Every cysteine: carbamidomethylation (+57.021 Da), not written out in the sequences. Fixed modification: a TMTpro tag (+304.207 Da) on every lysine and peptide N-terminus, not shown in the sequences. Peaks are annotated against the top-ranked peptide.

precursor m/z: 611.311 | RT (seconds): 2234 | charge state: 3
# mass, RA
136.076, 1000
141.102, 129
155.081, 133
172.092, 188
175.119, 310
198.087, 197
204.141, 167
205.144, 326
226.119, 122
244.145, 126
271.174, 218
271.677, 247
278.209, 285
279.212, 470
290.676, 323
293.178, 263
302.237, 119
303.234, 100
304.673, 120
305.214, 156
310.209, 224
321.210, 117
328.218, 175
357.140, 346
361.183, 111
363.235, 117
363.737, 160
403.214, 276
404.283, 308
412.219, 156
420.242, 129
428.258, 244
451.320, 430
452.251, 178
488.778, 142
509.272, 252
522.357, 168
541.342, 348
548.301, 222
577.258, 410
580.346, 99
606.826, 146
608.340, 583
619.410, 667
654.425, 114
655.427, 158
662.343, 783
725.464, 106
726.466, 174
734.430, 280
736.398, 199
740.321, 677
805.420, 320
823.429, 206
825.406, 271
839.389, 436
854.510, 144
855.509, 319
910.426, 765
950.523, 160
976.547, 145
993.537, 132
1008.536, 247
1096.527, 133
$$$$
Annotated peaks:
mz,ion
175.12,y1 +R
361.18,y3 +AD
577.26,y5 +SE
740.32,y6 +Y
839.39,y7 +V
910.43,y8 +A
1096.53,y10 +SV
452.25,b1 +M(+15.99)
509.27,b2 +G
608.34,b3 +V
736.40,b4 +Q
823.43,b5 +S
993.54,b7 +VA
172.09,y3-H2O²⁺
805.42,b5-H2O
580.35,a3
136.08,imm Y
305.21,intact tag
Assignment: M(+15.99)GVQSVAVYSEADR, probability 99%
PTMs: oxidation on M1
Formula: C71[13C]7H127N19[15N]2O27S
Calculated mass: 1830.9107 Da
Intensity explained: 37%
Bonds covered: 11 of 13
Neutral mass: 1830.911 Da
Order not shown by the fragments: S10-E11, A12-D13

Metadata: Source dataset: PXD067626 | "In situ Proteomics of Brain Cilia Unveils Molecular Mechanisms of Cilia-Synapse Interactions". Organism: Mus musculus. Protein cleavage by trypsin. Fragmentation mode: HCD.